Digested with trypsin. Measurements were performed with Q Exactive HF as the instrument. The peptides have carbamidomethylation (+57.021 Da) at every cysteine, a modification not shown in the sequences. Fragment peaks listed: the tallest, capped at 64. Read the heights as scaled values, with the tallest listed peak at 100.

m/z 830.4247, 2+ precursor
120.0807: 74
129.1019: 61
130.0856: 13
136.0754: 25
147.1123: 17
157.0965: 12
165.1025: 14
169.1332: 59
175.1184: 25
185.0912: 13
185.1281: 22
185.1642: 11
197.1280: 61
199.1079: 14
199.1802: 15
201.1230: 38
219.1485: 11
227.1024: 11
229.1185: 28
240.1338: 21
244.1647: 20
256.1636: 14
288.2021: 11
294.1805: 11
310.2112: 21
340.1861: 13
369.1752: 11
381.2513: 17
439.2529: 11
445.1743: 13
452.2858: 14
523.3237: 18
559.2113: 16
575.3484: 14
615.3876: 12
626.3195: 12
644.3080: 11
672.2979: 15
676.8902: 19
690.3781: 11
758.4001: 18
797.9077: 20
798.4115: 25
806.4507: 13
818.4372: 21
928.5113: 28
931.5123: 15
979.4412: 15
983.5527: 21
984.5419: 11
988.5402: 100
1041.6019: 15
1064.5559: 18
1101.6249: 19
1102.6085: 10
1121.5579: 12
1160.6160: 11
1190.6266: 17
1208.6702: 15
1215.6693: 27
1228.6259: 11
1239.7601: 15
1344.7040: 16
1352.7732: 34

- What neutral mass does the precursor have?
  In daltons, 1658.835, from (m/z − 1.00728) × 2.

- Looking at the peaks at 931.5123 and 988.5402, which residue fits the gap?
  Observed 57.0279, residue mass 57.0215, matched to glycine (G).

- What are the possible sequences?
  1. SPMENIGLQDSLLSR, 98%

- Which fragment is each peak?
  - y_9, 988.5402
- y_11, 1215.6693
- y_1, 175.1184
- y_7, 818.4372
- y_10, 1101.6249
- y_12, 1344.7040
- b_5, 559.2113
- b_6, 672.2979
- y_8, 931.5123
- y_5, 575.3484
- b_2, 185.0912
- b_4, 445.1743
- a_2, 157.0965
- a_6, 644.3080
- y_6, 690.3781

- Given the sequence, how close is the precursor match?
  Computed m/z 830.4222, giving +3.1 ppm error.

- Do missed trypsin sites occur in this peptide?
  Missed sites: 0.

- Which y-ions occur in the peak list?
  y1, y5, y6, y7, y8, y9, y10, y11 and y12.

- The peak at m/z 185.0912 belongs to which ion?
  m/z 185.0912 corresponds to b_2, i.e. the first 2 residues (SP), charge 1+.